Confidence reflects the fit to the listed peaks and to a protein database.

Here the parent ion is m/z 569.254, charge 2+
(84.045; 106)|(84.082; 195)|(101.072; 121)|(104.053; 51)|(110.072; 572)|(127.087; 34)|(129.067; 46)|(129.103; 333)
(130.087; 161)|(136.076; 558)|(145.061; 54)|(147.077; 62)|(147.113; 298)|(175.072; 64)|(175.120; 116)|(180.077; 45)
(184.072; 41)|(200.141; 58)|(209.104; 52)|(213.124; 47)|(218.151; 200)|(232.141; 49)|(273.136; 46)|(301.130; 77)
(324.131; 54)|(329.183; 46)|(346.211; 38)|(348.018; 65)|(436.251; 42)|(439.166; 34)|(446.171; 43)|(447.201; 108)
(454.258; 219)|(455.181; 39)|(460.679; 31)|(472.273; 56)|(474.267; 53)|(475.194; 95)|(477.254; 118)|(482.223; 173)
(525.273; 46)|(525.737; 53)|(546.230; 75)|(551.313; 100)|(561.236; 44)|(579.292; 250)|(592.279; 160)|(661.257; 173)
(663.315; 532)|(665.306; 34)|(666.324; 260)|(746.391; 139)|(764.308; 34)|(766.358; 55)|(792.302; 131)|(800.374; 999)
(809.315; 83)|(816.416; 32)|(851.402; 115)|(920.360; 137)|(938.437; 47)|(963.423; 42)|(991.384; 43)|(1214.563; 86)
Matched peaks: y1 +K = 147.113 | y2 +A = 218.151 | y3 +Q = 346.211 | y4 +M = 477.254 | y5 +D = 592.279 | y6 +A = 663.315 | y7 +H = 800.374 | y8 +Y = 963.423 | y8²⁺ = 482.223 | y9²⁺ +S = 525.737 | b2 +SS = 175.072 | b4 +YH = 475.194 | b5 +A = 546.230 | b6 +D = 661.257 | b7 +M = 792.302 | b8 +Q = 920.360 | b8²⁺ = 460.679 | b9 +A = 991.384 | y1-H2O = 129.103 | y1-NH3 = 130.087 | y2-H2O = 200.141 | y3-NH3 = 329.183 | a2 = 147.077 | a4 = 447.201 | a7 = 764.308 | int. HA = 209.104 | int. YH-CO = 273.136 | int. YH = 301.130 | int. HAD = 324.131 | int. ADMQ = 446.171 | imm. Q-NH3 = 84.045 | imm. K-NH3 = 84.082 | imm. Q = 101.072 | imm. M = 104.053 | imm. H = 110.072 | imm. Y = 136.076
Proposed sequence: SSYHADMQAK
Certainty: near certain
Also possible: none
Elemental formula: C47H72N14O17S
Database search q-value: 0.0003
Observed mass: 1136.493 Da
Residues the ladder does not order: none

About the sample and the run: The sample comes from Enterobacter cloacae. Conditions of this sample: strain: ATCC 23355; material: cell lysate; extract: streptavidin enrichment of click-labelled proteins. The digestion used trypsin. Which instrument? Q Exactive Plus. Charge deconvolution was applied to those fragments whose charge was readable.